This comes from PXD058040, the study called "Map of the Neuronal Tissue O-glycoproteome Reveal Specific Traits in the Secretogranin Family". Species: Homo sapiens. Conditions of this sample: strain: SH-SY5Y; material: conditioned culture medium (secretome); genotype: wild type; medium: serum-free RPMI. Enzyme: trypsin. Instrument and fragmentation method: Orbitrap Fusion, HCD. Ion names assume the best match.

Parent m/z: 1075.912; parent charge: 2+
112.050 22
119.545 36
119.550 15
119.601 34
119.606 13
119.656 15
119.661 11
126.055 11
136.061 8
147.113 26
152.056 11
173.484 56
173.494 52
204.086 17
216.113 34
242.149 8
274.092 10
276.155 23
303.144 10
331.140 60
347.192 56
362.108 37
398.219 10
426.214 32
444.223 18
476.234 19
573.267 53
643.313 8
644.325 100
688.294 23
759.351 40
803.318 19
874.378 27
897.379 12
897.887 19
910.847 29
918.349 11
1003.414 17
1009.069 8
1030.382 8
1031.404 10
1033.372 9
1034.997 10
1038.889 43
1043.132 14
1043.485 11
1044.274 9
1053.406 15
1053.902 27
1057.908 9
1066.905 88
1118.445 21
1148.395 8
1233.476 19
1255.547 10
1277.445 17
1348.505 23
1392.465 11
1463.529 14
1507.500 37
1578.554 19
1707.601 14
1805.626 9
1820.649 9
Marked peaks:
m/z 147.113: y1
m/z 276.155: y2
m/z 347.192: y3
m/z 476.234: y4
m/z 644.325: y6
m/z 759.351: y7
m/z 874.378: y8
m/z 1003.414: y9
m/z 1118.445: y10
m/z 1233.476: y11
m/z 1348.505: y12
m/z 1463.529: y13
m/z 1578.554: y14
m/z 1707.601: y15
m/z 910.847: y16^2
m/z 331.140: b2
m/z 444.223: b3
m/z 573.267: b4
m/z 688.294: b5
m/z 803.318: b6
m/z 918.349: b7
m/z 1033.372: b8
m/z 1148.395: b9
m/z 1277.445: b10
m/z 1392.465: b11
m/z 1507.500: b12
m/z 426.214: b3-H2O
m/z 216.113: a1
m/z 303.144: a2
m/z 1066.905: precursor-H2O^2
What it could be:
#1 (cam)-WSLEDDDDDEDDPAEAEK (confidence 70%)
Precursor neutral mass: 2149.809 Da